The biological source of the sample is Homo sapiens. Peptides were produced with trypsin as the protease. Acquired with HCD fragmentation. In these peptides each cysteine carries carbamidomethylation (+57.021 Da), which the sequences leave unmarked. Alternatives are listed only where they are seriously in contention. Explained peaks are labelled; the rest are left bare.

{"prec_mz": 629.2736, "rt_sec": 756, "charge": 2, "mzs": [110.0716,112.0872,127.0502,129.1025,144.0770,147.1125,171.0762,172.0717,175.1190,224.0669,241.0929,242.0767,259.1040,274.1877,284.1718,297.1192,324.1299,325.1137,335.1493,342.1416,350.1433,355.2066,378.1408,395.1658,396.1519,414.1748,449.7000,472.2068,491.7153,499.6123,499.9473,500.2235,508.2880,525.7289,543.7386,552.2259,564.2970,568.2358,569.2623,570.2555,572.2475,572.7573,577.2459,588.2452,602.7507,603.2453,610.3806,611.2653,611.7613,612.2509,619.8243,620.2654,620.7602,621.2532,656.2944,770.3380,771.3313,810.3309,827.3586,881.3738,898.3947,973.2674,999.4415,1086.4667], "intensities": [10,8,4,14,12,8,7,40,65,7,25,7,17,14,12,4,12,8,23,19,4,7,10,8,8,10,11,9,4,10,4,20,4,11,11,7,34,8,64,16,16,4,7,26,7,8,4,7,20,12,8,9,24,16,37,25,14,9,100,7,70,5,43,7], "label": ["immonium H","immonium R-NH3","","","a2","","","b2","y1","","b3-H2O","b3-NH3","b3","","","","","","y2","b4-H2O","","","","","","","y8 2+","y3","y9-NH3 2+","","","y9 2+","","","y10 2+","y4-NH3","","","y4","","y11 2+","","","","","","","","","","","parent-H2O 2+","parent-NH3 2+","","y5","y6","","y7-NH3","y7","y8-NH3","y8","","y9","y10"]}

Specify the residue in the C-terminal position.
That is arginine (R).

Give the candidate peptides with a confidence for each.
NGSTAGNSPHCR
Estimated probability: 99%

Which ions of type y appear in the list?
y1, y2, y3, y4, y5, y6, y7, y8, y9, y10 and y11.

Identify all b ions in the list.
b2 and b3.

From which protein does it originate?
DnaJ homolog subfamily B member 14 (DNAJB14, Q8TBM8), residues 53 to 64.